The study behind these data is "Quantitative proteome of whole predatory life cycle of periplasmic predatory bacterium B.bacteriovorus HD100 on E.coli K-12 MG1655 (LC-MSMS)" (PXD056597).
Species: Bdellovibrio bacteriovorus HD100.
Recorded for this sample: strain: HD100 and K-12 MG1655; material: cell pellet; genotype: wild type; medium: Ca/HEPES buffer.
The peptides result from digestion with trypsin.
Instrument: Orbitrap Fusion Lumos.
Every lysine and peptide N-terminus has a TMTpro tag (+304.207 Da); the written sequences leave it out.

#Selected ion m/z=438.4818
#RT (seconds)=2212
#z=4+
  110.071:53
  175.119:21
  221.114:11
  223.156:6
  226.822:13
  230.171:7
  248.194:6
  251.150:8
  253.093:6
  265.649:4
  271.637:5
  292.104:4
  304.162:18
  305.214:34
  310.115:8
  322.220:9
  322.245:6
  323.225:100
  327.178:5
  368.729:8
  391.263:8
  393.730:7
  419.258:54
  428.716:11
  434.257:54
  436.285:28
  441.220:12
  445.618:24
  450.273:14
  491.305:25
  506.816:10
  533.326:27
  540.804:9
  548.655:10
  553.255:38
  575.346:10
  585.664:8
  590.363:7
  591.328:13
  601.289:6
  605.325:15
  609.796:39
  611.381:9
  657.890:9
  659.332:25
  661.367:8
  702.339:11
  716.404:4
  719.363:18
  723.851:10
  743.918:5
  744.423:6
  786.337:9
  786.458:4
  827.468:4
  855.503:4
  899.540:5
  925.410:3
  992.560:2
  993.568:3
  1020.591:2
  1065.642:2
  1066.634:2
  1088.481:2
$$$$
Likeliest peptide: EVLYRDETHER
Probability: 0.99
Modified residues: only the fixed ones
Precursor error: +0.6 ppm
Explained intensity: 42%
Bonds covered: 9 of 10
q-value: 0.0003
Protein's organism: Bdellovibrio bacteriovorus
Marked peaks: 110.071 = immonium H, 175.119 = y1, 221.114 = y3++, 271.637 = y4++, 304.162 = y2, 305.214 = whole tag, 434.257 = b1, 441.220 = y3, 533.326 = b2, 540.804 = b6++, 553.255 = y8++, 601.289 = y9-NH3++, 605.325 = b7++, 609.796 = y9++, 659.332 = y10++, 786.337 = y6, 925.410 = y7-NH3, 1088.481 = y8-NH3